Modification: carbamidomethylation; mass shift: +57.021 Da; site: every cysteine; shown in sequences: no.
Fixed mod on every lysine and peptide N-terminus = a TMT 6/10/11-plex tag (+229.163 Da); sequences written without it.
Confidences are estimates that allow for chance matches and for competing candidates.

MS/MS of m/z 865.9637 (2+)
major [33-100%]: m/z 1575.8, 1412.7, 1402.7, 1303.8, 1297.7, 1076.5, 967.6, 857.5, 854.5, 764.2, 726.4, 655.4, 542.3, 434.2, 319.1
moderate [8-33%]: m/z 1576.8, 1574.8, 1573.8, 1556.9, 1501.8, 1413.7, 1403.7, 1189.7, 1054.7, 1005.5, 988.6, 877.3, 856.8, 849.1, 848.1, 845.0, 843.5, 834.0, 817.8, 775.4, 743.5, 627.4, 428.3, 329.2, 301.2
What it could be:
* VVNIAQLSQDDSGR (99%)
PTMs: only the fixed ones
Calculated monoisotopic mass: 1729.9162 Da
Share of listed intensity explained: 77%
Bonds covered: 11 of 13
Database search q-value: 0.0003
From protein: Polymeric immunoglobulin receptor (PIGR, P01833)
Position in protein: 94-107
Species: Homo sapiens
Specificity: one end was not made by the enzyme
Peaks accounted for: 301.2 a(1) or y(3)-H2O | 319.1 y(3) | 329.2 b(1) | 428.3 b(2) | 434.2 y(4) | 542.3 b(3) | 627.4 a(4) | 655.4 b(4) | 726.4 b(5) | 764.2 y(7) | 854.5 b(6) | 856.8 precursor-H2O++ | 877.3 y(8) | 967.6 b(7) | 1005.5 y(9) | 1054.7 b(8) | 1076.5 y(10) | 1189.7 y(11) | 1297.7 b(10) | 1303.8 y(12) | 1402.7 y(13) | 1403.7 y(13) isotope | 1412.7 b(11) | 1413.7 b(11) isotope | 1556.9 b(13)

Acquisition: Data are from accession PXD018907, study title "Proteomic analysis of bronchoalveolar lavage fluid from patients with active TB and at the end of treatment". Taxon: Homo sapiens. Recorded for this sample: material: bronchoalveolar lavage fluid supernatant; mixed groups: active TB pretreatment and end of treatment in one TMT set; extract: albumin and IgG depleted, C18 StageTip fractionated peptides; fraction: fraction 4. The proteins had been digested by trypsin. Acquisition: CID on Orbitrap Fusion Lumos. Fragments were measured at unit resolution, so match them within 0.5 m/z.